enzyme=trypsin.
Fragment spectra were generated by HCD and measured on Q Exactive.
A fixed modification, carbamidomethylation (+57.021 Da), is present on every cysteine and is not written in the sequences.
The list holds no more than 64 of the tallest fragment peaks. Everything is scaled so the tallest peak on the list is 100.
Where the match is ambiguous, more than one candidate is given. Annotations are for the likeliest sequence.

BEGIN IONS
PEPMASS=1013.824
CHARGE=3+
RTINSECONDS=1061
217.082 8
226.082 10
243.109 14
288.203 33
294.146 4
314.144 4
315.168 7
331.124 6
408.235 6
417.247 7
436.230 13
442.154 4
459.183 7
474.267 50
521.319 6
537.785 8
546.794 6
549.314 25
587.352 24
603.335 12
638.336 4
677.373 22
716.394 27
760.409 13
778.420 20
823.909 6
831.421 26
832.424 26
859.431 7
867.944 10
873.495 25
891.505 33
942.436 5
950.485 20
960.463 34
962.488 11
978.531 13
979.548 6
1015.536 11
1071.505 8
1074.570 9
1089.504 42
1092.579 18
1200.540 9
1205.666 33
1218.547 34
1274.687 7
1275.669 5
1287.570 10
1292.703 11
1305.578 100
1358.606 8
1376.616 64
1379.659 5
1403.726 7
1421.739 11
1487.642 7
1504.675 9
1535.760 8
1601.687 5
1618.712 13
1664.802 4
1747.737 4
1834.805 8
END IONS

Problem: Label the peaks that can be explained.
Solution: 1305.58 (y11) | 1376.62 (y12) | 474.27 (y4) | 1089.50 (y9) | 960.46 (y8) | 1218.55 (y10) | 891.51 (b8) | 288.20 (y2) | 1205.67 (b11) | 716.39 (y6) | 832.42 (b15 2+) | 831.42 (y7) | 873.50 (b8-H2O) | 549.31 (b5) | 587.35 (y5) | 677.37 (b6) | 778.42 (b7) | 1092.58 (b10) | 243.11 (internal NQ) | 760.41 (b7-H2O) | 1618.71 (y14) | 978.53 (b9) | 436.23 (b4) | 603.34 (b11 2+) | 1421.74 (b13) | 1292.70 (b12) | 1287.57 (y11-H2O) | 867.94 (b16 2+) | 1504.68 (y13) | 1200.54 (y10-H2O) | 1074.57 (b10-H2O) | 1358.61 (y12-H2O) | 217.08 (internal SE) | 537.79 (b10-H2O 2+) | 1834.81 (y16) | 1071.51 (y9-H2O) | 417.25 (y3) | 859.43 (b16-NH3 2+) | 1274.69 (b12-H2O) | 1487.64 (y13-NH3) | 459.18 (internal SENQ) | 315.17 (internal ISN) | 1403.73 (b13-H2O) | 331.12 (internal SEN) | 408.24 (a4) | 823.91 (b15-NH3 2+) | 546.79 (b10 2+) | 521.32 (a5) | 1275.67 (b12-NH3) | 1601.69 (y14-NH3) | 314.14 (internal NQA) | 638.34 (b12-NH3 2+)

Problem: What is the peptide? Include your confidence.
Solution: AVQHLQTISNLSENQASEEEDELGELR
Certainty: secure, 99%